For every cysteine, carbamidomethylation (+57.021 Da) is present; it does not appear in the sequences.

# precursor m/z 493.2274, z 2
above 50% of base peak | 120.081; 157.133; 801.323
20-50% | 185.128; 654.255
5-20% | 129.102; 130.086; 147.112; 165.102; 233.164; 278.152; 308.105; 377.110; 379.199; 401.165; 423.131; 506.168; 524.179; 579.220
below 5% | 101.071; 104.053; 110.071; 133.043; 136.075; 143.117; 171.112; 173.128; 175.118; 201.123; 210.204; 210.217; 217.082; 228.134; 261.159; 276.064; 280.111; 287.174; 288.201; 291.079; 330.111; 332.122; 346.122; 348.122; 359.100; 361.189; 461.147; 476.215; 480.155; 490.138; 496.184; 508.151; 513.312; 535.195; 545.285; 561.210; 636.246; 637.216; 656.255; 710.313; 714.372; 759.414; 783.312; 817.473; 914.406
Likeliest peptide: ALFCDTMK 0.99
Elemental formula: C42H68N10O13S2 | Calculated mass: 984.4409 Da | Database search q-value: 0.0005 | Cleavage: one end was not made by the enzyme | Residues whose order the peaks leave open: C4-D5
Ions assigned:
* 157.133 = a2
* 801.323 = y6
* 120.081 = imm(F)
* 654.255 = y5
* 185.128 = b2
* 379.199 = y3
* 147.112 = y1
* 377.110 = int(CDT)
* 524.179 = int(FCDT)
* 308.105 = int(FC)
* 129.102 = y1-H2O
* 278.152 = y2
* 423.131 = int(FCD)
* 233.164 = int(LF-CO)
* 401.165 = y6(2+)
* 130.086 = y1-NH3
* 276.064 = int(CD)
* 783.312 = y6-H2O
* 914.406 = y7
* 359.100 = int(CDT-H2O)
* 133.043 = imm(C(cam))
* 636.246 = y5-H2O
* 104.053 = imm(M)
* 280.111 = int(FC-CO)
* 217.082 = int(DT)
* 476.215 = y4-H2O
* 261.159 = int(LF)
* 508.151 = int(CDTM)
* 361.189 = y3-H2O
* 330.111 = int(DTM-H2O)
* 348.122 = int(DTM)

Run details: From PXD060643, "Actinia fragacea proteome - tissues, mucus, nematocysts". The sample under study is from Actinia fragacea. The sample: extract: SDT buffer protein extract, trypsin digest. Digested with trypsin. Mass spectrometer Q Exactive HF, fragmentation HCD.